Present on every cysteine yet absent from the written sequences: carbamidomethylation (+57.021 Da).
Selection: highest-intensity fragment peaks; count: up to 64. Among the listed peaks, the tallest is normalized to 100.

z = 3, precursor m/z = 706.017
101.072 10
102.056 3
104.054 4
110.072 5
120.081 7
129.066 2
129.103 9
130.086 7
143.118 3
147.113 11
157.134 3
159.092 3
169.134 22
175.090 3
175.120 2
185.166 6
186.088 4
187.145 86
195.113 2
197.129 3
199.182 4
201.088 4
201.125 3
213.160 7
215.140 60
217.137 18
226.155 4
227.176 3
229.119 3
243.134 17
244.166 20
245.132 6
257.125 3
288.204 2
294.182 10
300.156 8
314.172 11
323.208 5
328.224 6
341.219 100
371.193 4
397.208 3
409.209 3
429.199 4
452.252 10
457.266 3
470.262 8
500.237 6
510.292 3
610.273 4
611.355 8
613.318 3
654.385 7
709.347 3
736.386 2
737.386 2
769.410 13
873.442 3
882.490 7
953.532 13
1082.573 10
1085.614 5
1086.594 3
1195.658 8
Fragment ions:
| m/z | ion |
|---|---|
| 217.137 | a2 |
| 147.113 | y1 |
| 294.182 | y2 |
| 1082.573 | y9-H2O |
| 101.072 | immonium Q |
| 129.103 | y1-H2O |
| 130.086 | y1-NH3 |
| 120.081 | immonium F |
| 245.132 | b2 |
| 110.072 | immonium H |
| 104.054 | immonium M |
| 409.209 | y3 |
| 873.442 | y7 |
| 736.386 | y6 |
Assignment: IMAGQADLTDNLHDLVDFK
Probability correct: 90%
Mods: none
Molecular formula: C92H146N24O31S
Calculated mass: 2115.0307 Da
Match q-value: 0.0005
Protein: Large ribosomal subunit protein mL46 (mrpl17, Q7S1Z3)
Position in protein: 324-342
Stretches of unproven order: I1-M2, A3-L12, D14-V16

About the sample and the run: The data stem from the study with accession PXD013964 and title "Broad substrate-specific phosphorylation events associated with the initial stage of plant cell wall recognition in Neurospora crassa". The sample was taken from Neurospora crassa. Recorded for this sample: strain: FGSC 2489; genotype: wild type; medium: Vogel's salts, pre-grown on 2% sucrose; treatment: cellobiose; dose: 0.5%; time: 2 minute. Proteolytic enzyme: trypsin. These spectra were measured on Q Exactive.